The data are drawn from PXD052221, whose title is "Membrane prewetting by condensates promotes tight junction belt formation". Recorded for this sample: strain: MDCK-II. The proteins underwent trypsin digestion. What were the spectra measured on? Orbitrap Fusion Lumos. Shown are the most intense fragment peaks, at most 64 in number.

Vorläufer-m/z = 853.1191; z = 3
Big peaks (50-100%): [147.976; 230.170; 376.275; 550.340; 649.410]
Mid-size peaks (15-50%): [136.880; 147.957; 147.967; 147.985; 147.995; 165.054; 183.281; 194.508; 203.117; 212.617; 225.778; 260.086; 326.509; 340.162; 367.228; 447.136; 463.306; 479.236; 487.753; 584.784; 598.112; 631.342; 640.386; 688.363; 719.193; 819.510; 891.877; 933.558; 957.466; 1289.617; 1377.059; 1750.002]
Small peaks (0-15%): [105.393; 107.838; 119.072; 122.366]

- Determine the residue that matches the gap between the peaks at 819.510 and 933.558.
  Gap of 114.048 observed, consistent with residue mass 114.043 for asparagine (N).

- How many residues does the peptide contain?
  20 residues long.

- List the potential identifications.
  (tmt)-HYTGPGDQTVNPQNGLVSSK(tmt) (0.99)

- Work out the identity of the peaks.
  376.275 y1 +K(tmt)
463.306 y2 +S
550.340 y3 +S
649.410 y4 +V
819.510 y6 +GL
933.558 y7 +N
367.228 b1 +(tmt)-H
631.342 b3 +YT
688.363 b4 +G
957.466 b7 +PGD
479.236 b7(2+)
584.784 b9-H2O(2+)
340.162 int. NPQ
230.170 intact tag

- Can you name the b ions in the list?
  b1, b3, b4 and b7.

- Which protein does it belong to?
  Probable ATP-dependent RNA helicase DDX20 (A0A8C0SNU5), residues 614 to 633; it is shared, with other genes numbering 1.

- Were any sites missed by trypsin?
  None present.

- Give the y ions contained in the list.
  y1, y2, y3, y4, y6 and y7.